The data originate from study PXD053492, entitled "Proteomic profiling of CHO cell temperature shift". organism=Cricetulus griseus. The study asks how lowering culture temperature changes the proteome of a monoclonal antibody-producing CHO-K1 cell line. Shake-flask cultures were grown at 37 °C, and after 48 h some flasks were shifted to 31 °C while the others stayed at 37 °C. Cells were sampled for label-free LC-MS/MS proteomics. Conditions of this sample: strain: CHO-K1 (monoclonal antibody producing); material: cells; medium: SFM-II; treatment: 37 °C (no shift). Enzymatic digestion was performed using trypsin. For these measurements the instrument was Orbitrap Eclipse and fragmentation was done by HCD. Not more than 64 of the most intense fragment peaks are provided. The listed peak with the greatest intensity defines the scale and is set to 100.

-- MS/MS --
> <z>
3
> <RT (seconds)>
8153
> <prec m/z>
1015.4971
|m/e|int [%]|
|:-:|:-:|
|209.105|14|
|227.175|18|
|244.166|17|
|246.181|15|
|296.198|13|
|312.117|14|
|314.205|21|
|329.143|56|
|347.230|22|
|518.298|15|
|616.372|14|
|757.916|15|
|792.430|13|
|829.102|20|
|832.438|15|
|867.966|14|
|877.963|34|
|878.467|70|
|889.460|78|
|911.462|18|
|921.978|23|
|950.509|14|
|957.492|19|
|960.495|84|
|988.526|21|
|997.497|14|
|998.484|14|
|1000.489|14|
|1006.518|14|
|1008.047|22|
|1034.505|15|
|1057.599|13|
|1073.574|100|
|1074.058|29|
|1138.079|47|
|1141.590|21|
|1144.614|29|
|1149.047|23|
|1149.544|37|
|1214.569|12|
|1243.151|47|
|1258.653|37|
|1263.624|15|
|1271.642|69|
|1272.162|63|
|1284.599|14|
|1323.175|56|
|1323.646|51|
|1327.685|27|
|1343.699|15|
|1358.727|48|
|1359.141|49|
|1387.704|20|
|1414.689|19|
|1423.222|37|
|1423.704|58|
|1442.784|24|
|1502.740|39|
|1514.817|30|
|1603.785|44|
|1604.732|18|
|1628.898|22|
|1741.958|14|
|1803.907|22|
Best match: AQEACGPLEMDSALSVVQNLEKDLQEVK [high, 99%]
Calculated mass: 3043.4842 Da
Matched intensity: 35%
Measured neutral mass: 3043.469 Da
Residues whose order the peaks leave open: A1-Q2, P7-L8, S12-A13, S15-V16, Q18-L20, E21-D23, L24-E26, V27-K28
Peak labels:
ion	m/z
y19++	1073.574
y23++	1271.642
y24++	1323.175
b3	329.143
y22++	1243.151
y20++	1138.079
y26++	1423.222
b22-NH3++ isotope	1149.544
y12	1442.784
b22-NH3++	1149.047
y18++	1008.047
y14	1628.898
y8	988.526
y26-NH3++	1414.689
y11	1343.699
y2	246.181
y15	1741.958
y17++	950.509
y5	616.372
b3-NH3	312.117